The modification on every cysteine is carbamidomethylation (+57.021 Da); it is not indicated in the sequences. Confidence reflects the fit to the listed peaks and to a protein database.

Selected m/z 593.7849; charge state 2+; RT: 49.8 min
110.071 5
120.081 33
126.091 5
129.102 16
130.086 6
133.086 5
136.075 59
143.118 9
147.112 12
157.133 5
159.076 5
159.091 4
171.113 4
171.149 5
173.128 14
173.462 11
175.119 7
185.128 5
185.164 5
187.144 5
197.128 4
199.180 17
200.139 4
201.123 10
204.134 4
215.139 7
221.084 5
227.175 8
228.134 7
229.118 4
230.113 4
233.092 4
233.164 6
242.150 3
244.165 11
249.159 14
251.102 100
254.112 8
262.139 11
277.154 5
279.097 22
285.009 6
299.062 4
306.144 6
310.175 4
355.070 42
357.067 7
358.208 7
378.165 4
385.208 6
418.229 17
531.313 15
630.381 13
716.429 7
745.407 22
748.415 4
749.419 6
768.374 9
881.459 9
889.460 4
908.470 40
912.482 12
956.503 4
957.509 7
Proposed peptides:
#1 DYYDVLGVDK (confidence 0.99)
Molecular formula: C54H79N11O19
Mass error: -0.1 ppm
Bonds covered: 7 of 9
Neutral mass: 1185.555 Da
Order not shown by the fragments: D1-Y2, G7-V8
Fragment ions:
147.112 y(1)
262.139 y(2)
418.229 y(4)
531.313 y(5)
630.381 y(6)
745.407 y(7)
908.470 y(8)
279.097 b(2)
129.102 y(1)-H2O
130.086 y(1)-NH3
251.102 a(2)
143.118 internal-LG-CO
171.113 internal-LG
378.165 internal-YDV
385.208 internal-DVLG
136.075 immonium Y

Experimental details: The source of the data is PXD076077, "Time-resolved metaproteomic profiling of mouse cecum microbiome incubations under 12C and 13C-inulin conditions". The sample was digested using trypsin. Measured on Orbitrap Fusion (HCD).